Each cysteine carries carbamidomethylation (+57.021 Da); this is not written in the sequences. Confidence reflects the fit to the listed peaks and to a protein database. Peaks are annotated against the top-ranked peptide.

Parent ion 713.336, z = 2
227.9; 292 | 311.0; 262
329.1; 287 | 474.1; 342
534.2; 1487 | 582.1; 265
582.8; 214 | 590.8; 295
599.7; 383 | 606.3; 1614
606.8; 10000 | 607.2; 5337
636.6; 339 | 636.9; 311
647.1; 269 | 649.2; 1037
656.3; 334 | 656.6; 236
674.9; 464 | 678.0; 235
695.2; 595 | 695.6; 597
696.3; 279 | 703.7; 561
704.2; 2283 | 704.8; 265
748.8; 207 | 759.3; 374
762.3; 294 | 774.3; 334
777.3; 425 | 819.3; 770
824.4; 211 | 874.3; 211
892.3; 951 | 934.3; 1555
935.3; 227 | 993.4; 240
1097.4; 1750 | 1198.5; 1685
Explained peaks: 534.2 -> y(4) | 649.2 -> y(5) +D | 762.3 -> y(6) +L | 819.3 -> y(7) +G | 934.3 -> y(8) +D | 1097.4 -> y(9) +Y | 1198.5 -> y(10) +T | 599.7 -> y(10)^2 | 656.3 -> y(11)^2 +L | 329.1 -> b(3) +NLT | 607.2 -> b(5) +YD | 777.3 -> b(7) +GL | 892.3 -> b(8) +D | 311.0 -> b(3)-H2O | 474.1 -> b(4)-H2O | 647.1 -> b(6)-NH3 | 759.3 -> b(7)-H2O | 874.3 -> b(8)-H2O | 704.2 -> prec-H2O^2 | 935.3 -> y(8) isotope
Proposed sequence: NLTYDGLDPFDR
How sure: very strong
Modified residues: none | Elemental formula: C63H92N16O22 | Bond coverage: 8 of 11 | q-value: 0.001 | Residues the ladder does not order: P9-R12

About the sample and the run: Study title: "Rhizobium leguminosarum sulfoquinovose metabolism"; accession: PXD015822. Source species: Rhizobium cf. leguminosarum. Digest: trypsin. Note that the data were acquired on LTQ Orbitrap Elite with CID fragmentation. The fragment scans are low resolution (about ±0.5 m/z).